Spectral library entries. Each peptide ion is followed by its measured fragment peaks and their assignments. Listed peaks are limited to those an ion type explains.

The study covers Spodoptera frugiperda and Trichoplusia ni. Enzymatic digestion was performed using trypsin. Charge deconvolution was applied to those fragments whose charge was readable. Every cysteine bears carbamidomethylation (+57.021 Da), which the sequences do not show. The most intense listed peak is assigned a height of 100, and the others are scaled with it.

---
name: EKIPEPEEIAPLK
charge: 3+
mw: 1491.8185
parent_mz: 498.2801
ions:
  - [129.10, 45.7, "y1-H2O"]
  - [130.09, 14.3, "y1-NH3"]
  - [147.11, 54.8, "y1"]
  - [199.11, 18.5, "internal PE-CO"]
  - [227.10, 49.6, "internal PE"]
  - [240.13, 15.3, "b2-H2O"]
  - [290.16, 10.6, "b5-H2O^2"]
  - [353.22, 23.7, "b3-H2O"]
  - [356.15, 20.6, "internal EPE"]
  - [357.25, 100.0, "y3"]
  - [371.23, 24.2, "b3"]
  - [428.28, 22.2, "y4"]
  - [450.27, 14.4, "b4-H2O"]
  - [541.37, 33.8, "y5"]
  - [579.31, 55.5, "b5-H2O"]
  - [670.41, 54.0, "y6"]
  - [799.47, 12.5, "y7"]
  - [896.51, 77.3, "y8"]
P(correct): 99%

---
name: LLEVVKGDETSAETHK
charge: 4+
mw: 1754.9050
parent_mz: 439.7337
ions:
  - [129.10, 100.0, "y1-H2O"]
  - [130.09, 16.7, "y1-NH3"]
  - [147.11, 36.3, "y1"]
  - [199.18, 95.9, "a2"]
  - [201.12, 16.9, "internal EV-CO"]
  - [215.14, 28.8, "internal LE-CO"]
  - [227.18, 35.6, "b2"]
  - [228.17, 11.9, "internal VK"]
  - [229.12, 10.0, "internal EV"]
  - [243.13, 40.6, "internal LE"]
  - [266.16, 8.4, "y2-H2O"]
  - [284.17, 16.4, "y2"]
  - [302.10, 28.8, "internal GDE"]
  - [385.22, 29.5, "y3"]
  - [430.19, 12.6, "internal KGDE"]
  - [496.25, 11.9, "y4-H2O"]
  - [514.26, 56.2, "y4"]
  - [585.30, 66.2, "y5"]
  - [601.79, 28.6, "y11^2"]
  - [651.32, 14.8, "y12^2"]
  - [672.33, 90.8, "y6"]
  - [700.85, 14.2, "y13^2"]
  - [756.37, 8.7, "y14-H2O^2"]
  - [773.39, 10.7, "y7"]
  - [1074.47, 65.6, "y10"]
  - [1184.55, 9.7, "y11-H2O"]
  - [1529.75, 22.6, "y14"]
P(correct): 99%

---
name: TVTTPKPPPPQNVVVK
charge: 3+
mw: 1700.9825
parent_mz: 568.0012
ions:
  - [129.10, 13.7, "y1-H2O"]
  - [130.09, 3.2, "y1-NH3"]
  - [147.11, 9.8, "y1"]
  - [173.13, 56.4, "y3^2"]
  - [201.12, 18.2, "b2"]
  - [226.16, 25.0, "internal PK"]
  - [246.18, 3.5, "y2"]
  - [650.40, 4.5, "y12^2"]
  - [751.44, 7.6, "y14^2"]
  - [783.47, 22.7, "y7"]
  - [880.52, 14.0, "y8"]
  - [977.58, 7.9, "y9"]
  - [1074.63, 100.0, "y10"]
P(correct): 99%

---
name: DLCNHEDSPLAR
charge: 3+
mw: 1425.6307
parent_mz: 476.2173
ions:
  - [133.04, 7.6, "imm C(cam)"]
  - [175.12, 17.0, "y1"]
  - [201.12, 100.0, "a2"]
  - [229.12, 4.4, "b2"]
  - [246.16, 6.3, "y2"]
  - [272.16, 4.5, "y5^2"]
  - [359.24, 16.2, "y3"]
  - [456.29, 28.2, "y4"]
  - [519.75, 5.8, "y9^2"]
  - [543.33, 35.7, "y5"]
  - [582.25, 17.9, "b10-H2O^2"]
  - [590.77, 7.9, "y10-H2O^2"]
  - [599.77, 42.7, "y10^2"]
  - [656.32, 6.0, "y11^2"]
  - [658.35, 25.4, "y6"]
  - [787.40, 30.3, "y7"]
  - [924.46, 46.2, "y8"]
  - [1181.50, 39.5, "b10"]
P(correct): 99%